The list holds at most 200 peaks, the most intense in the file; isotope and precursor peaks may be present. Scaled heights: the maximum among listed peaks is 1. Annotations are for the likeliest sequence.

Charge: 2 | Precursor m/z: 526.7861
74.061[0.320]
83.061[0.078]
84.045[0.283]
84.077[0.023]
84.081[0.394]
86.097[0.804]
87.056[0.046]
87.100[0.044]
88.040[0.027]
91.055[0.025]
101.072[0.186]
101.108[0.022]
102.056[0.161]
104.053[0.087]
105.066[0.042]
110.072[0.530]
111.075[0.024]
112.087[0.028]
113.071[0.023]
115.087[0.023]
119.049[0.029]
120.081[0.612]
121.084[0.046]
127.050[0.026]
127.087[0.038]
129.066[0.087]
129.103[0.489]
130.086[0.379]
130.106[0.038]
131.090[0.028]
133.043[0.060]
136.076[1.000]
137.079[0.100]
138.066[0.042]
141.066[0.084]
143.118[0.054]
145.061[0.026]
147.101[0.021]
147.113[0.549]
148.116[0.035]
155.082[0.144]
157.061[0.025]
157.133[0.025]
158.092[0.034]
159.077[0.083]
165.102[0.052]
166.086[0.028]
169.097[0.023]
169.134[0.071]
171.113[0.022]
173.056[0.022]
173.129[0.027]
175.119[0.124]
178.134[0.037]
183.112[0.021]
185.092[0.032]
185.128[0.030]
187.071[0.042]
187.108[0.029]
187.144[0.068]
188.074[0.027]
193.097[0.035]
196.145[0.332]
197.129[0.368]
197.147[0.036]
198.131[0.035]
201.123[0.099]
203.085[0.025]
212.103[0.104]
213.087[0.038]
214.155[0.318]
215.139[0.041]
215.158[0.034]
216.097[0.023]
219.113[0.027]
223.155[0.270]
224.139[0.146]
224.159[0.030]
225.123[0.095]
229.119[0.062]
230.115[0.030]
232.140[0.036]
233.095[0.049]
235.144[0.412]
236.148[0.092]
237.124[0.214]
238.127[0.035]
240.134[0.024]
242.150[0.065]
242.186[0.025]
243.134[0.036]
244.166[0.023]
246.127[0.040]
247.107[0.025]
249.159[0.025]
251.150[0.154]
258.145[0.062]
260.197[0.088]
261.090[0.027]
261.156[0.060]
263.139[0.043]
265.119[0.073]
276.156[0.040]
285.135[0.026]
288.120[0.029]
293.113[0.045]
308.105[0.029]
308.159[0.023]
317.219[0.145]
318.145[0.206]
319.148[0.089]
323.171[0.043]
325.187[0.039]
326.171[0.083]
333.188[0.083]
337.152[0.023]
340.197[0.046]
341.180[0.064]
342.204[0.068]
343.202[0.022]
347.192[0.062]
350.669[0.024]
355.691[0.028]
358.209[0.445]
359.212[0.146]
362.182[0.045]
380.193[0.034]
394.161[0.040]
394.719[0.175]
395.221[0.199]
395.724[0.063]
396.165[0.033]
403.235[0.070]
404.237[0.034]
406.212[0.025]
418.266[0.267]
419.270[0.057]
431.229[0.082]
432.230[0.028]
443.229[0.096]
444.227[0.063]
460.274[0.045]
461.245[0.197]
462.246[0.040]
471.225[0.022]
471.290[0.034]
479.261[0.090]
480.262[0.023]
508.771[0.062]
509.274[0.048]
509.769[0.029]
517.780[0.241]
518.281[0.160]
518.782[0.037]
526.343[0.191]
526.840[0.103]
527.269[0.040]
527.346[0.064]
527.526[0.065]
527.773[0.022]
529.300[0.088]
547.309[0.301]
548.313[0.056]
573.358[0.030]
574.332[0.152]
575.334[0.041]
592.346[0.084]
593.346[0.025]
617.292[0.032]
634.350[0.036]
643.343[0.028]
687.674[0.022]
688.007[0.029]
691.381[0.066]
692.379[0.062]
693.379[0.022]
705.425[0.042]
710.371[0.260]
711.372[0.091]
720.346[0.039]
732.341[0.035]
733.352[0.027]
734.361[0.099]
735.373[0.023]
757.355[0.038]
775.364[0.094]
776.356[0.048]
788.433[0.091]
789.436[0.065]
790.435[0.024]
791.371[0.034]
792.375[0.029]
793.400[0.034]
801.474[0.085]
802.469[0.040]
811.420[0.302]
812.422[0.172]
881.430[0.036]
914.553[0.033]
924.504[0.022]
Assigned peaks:
74.061: imm. T
84.045: imm. E-H2O
84.081: imm. K-NH3
86.097: imm. L/I
87.100: imm. L/I 13C
101.072: a(1)
101.108: imm. K
102.056: imm. E
129.103: y(1)-H2O
130.086: y(1)-NH3
130.106: y(1)-H2O 13C
131.090: y(1)-NH3 13C
136.076: imm. Y
137.079: imm. Y 13C
147.113: y(1)
148.116: y(1) 13C
201.123: y(4)-NH3²⁺
214.155: a(2)
215.158: a(2) 13C
224.139: b(2)-H2O
225.123: b(2)-NH3
242.150: b(2)
242.186: y(2)-H2O
260.197: y(2)
288.120: internal ETG
317.219: y(3)
325.187: b(3)-H2O
326.171: b(3)-NH3
355.691: y(6)²⁺
394.161: internal TYE
406.212: y(7)²⁺
418.266: y(4)
419.270: y(4) 13C
517.780: precursor-H2O²⁺
518.281: precursor-H2O²⁺ 13C
518.782: precursor-H2O²⁺ 13C2
529.300: y(5)-H2O
547.309: y(5)
548.313: y(5) 13C
617.292: b(5)-H2O
710.371: y(6)
711.372: y(6) 13C
775.364: b(7)-H2O
811.420: y(7)
812.422: y(7) 13C
924.504: y(8)
Sequence: QLTYETGLK
Confidence: very high, 99%
Elemental formula: C47H77N11O16 | Matched intensity: 43% | Bonds covered: 8 of 8 | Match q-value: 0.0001 | Order not fixed by the main ion series: none
Apparently also in the isolation window: GDFC[+57.0215]IQTGR (2+), giving b(2) 173.056, y(1) 175.119, y(2) 232.140, y(3) 333.188, y(4) 461.245, y(5) 574.332, y(6) 734.361, y(7) 881.430

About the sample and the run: Enzymatic digestion was performed using trypsin. Fragmentation type: HCD.